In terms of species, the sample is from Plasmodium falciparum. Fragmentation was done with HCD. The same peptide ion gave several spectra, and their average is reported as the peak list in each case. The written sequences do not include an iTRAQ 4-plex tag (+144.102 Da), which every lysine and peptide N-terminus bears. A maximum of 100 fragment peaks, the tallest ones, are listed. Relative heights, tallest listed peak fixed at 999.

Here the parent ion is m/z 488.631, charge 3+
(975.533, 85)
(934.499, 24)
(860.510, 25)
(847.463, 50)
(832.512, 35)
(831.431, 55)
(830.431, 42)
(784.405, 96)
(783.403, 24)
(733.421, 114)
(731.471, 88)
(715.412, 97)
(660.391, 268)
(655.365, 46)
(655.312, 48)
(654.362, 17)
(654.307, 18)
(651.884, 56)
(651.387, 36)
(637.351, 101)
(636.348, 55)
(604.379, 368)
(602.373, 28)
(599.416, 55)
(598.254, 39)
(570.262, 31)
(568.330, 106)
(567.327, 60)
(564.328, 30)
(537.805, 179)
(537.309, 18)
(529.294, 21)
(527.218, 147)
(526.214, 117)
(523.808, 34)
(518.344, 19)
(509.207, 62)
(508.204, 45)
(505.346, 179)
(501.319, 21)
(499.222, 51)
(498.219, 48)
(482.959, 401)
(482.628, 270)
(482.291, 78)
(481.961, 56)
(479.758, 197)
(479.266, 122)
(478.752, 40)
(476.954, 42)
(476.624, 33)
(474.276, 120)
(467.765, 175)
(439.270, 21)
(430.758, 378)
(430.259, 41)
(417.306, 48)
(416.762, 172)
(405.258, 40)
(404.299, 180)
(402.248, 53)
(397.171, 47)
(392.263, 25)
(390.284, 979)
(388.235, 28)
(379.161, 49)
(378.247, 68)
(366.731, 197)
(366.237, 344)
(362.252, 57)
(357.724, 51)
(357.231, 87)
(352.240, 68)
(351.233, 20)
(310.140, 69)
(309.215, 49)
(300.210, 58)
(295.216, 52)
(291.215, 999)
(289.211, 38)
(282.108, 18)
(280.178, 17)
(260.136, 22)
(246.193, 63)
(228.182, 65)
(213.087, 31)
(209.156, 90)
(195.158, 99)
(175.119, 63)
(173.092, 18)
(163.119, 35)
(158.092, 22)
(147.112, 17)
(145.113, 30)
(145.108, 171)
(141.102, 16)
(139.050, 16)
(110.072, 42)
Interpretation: KLSNEDVVK, 0.99
Molecular formula: C56[13C]9H114N15[15N]3O19
Bond coverage: 8 of 8
Residues the ladder does not order: none
Peak annotations: 145.108: whole tag, 209.156: b1++, 291.215: y1, 300.210: b3-H2O++, 309.215: b3++, 357.231: b4-H2O++, 357.724: b4-NH3++, 366.237: b4++, 390.284: y2, 417.306: b1, 430.758: b5++, 479.266: b6-H2O++, 479.758: b6-NH3++, 482.628: precursor-H2O+++, 482.959: precursor-NH3+++, 529.294: b7-NH3++, 537.805: b7++, 599.416: b3-H2O, 604.379: y4, 715.412: y5-H2O, 731.471: b4, 733.421: y5, 830.431: y6-NH3, 832.512: a5, 847.463: y6, 860.510: b5, 934.499: y7, 975.533: b6